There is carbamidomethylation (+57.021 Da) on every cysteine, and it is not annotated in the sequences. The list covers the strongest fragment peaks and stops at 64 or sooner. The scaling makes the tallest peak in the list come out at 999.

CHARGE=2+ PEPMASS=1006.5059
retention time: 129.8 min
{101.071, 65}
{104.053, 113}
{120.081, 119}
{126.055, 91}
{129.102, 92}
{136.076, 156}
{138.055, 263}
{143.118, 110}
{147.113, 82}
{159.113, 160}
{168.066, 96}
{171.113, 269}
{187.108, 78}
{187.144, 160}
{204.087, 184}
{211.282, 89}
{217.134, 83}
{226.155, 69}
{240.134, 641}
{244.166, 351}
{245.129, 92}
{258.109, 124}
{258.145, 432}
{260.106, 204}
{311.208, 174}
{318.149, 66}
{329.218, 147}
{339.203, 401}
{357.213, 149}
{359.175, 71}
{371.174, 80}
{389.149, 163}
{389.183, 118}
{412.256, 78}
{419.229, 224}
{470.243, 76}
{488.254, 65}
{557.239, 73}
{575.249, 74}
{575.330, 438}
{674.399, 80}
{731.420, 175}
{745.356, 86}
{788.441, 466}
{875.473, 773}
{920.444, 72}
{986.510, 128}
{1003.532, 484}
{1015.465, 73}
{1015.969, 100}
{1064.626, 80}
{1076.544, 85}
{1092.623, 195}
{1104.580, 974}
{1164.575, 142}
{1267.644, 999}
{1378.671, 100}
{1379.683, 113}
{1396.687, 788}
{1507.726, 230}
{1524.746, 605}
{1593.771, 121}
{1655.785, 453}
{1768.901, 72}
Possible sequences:
1. VASVMQEYTQSGGVRPFGV, secure, 99%
Chemical formula: C88H138N24O28S
Explained intensity: 80%
Backbone bonds with an ion: 14 of 18
From protein: Proteasome subunit alpha type-2 (PSMA2, P25787)
Species: Homo sapiens
Observed mass: 2010.997 Da
Peak labels: {"101.071": "imm Q", "104.053": "imm M", "120.081": "imm F", "136.076": "imm Y", "143.118": "a2", "159.113": "internal SV-CO", "171.113": "b2", "187.108": "internal SV", "217.134": "internal PF-CO", "240.134": "b3-H2O", "245.129": "internal PF", "258.109": "internal QE", "258.145": "b3", "260.106": "internal MQ", "318.149": "internal SVM", "329.218": "a4", "339.203": "b4-H2O", "357.213": "b4", "359.175": "internal VMQ", "389.149": "internal MQE", "389.183": "internal ASVM", "419.229": "y4", "470.243": "b5-H2O", "488.254": "b5", "575.330": "y5", "674.399": "y6", "731.420": "y7", "745.356": "b7", "788.441": "y8", "875.473": "y9", "986.510": "y10-NH3", "1003.532": "y10", "1104.580": "y11", "1267.644": "y12", "1378.671": "y13-H2O", "1379.683": "y13-H2O iso1", "1396.687": "y13", "1507.726": "y14-NH3", "1524.746": "y14", "1593.771": "b15", "1655.785": "y15"}

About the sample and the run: The specimen is from Homo sapiens. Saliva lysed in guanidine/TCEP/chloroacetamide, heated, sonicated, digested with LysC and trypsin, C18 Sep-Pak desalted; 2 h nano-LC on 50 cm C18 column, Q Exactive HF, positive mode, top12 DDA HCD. Recorded for this sample: material: stimulated saliva; extract: LysC and trypsin digest; method: nano-LC C18 reversed phase, Q Exactive HF, top12 DDA HCD. Dissociation method: HCD.